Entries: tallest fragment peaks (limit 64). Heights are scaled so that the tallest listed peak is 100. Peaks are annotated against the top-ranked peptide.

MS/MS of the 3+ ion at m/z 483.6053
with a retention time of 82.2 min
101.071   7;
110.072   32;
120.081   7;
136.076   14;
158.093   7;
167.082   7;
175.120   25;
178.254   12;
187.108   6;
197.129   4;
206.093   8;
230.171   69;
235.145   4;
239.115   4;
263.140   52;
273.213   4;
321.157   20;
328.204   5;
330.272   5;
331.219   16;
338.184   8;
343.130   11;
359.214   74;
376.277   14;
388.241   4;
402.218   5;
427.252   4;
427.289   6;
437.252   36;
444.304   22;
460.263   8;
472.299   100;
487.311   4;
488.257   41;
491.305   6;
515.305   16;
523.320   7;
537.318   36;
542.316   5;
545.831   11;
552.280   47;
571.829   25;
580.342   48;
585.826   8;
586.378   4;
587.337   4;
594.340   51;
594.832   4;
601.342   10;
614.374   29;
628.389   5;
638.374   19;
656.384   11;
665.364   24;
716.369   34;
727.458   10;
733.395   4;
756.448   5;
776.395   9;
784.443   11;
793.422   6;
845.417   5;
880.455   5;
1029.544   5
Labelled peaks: [(175.120, "y1 +R"), (338.184, "y2 +Y"), (437.252, "y3 +V"), (552.280, "y4 +D"), (665.364, "y5 +I"), (793.422, "y6 +Q"), (880.455, "y7 +S"), (359.214, "b1 +(tmt)-E"), (472.299, "b2 +I"), (656.384, "b4 +PS"), (784.443, "b5 +Q"), (158.093, "y1-NH3"), (321.157, "y2-NH3"), (776.395, "y6-NH3"), (638.374, "b4-H2O"), (331.219, "a1"), (444.304, "a2"), (628.389, "a4"), (756.448, "a5"), (235.145, "VY-CO internal"), (263.140, "VY internal"), (101.071, "imm Q"), (136.076, "imm Y"), (230.171, "whole tag")]
Likeliest peptide: (tmt)-EIPSQIDVYR, probability 99%
PTMs: a TMT 6/10/11-plex tag on the N-terminus
Mass error: +4.6 ppm
Bonds covered: 9 of 9
Protein match: Rubrerythrin (Dhaf_2304, B8FTA1)
Observed mass: 1447.794 Da
Stretches of unproven order: none

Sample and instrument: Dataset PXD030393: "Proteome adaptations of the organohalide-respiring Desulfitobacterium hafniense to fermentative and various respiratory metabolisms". Species: Desulfitobacterium hafniense DCB-2. Proteolysis: trypsin. The instrument was Orbitrap Fusion Lumos, and the fragmentation method was HCD.